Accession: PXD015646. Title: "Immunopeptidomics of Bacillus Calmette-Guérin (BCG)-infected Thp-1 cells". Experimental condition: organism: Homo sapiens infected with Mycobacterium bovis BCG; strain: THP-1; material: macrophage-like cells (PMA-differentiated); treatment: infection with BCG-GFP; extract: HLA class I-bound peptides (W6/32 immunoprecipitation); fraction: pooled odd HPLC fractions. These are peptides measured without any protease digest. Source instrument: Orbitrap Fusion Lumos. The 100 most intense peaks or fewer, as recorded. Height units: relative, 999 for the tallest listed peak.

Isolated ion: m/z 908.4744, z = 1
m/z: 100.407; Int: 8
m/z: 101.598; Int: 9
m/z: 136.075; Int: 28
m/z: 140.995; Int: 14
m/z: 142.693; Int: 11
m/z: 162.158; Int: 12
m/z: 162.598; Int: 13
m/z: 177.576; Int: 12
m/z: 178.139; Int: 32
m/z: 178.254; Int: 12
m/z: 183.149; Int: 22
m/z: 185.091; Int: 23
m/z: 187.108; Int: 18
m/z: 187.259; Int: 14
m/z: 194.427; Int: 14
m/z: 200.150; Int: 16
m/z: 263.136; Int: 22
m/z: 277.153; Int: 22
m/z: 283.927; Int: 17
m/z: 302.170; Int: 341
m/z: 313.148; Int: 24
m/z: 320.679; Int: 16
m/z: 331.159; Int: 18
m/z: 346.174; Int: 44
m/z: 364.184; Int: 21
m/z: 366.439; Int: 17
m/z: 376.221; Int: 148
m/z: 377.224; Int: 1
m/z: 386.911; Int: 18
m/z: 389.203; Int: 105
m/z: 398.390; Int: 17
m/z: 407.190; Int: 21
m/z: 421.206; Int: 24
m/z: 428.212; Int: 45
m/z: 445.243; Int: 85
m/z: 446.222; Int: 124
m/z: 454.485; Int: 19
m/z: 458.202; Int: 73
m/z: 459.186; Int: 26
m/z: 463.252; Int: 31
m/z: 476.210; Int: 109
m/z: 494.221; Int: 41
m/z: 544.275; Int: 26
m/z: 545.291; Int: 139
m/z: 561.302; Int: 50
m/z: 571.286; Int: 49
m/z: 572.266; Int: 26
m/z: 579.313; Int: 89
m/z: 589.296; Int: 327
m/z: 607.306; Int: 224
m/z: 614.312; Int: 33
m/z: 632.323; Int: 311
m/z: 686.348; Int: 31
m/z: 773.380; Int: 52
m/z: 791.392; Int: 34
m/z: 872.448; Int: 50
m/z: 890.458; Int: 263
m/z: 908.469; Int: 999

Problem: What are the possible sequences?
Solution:
  YLSVGSPSV [firm]

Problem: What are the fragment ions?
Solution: 302.170 y3, 389.203 y4, 446.222 y5, 545.291 y6, 632.323 y7, 277.153 b2, 364.184 b3, 463.252 b4, 607.306 b6, 791.392 b8, 187.108 y2-18, 428.212 y5-18, 614.312 y7-18, 445.243 b4-18, 589.296 b6-18, 686.348 b7-18, 773.380 b8-18, 579.313 a6, 890.458 prec-18, 908.469 prec, 185.091 internal SP, 331.159 internal SVGS, 136.075 imm. Y

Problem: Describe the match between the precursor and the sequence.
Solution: Expected m/z 908.4724; deviation +2.2 ppm.

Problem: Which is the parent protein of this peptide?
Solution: Centromere protein C (CENPC, Q03188, Homo sapiens), residues 153 to 161.

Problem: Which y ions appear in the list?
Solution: y3, y4, y5, y6 and y7.

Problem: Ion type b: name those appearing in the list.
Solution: b2, b3, b4, b6 and b8.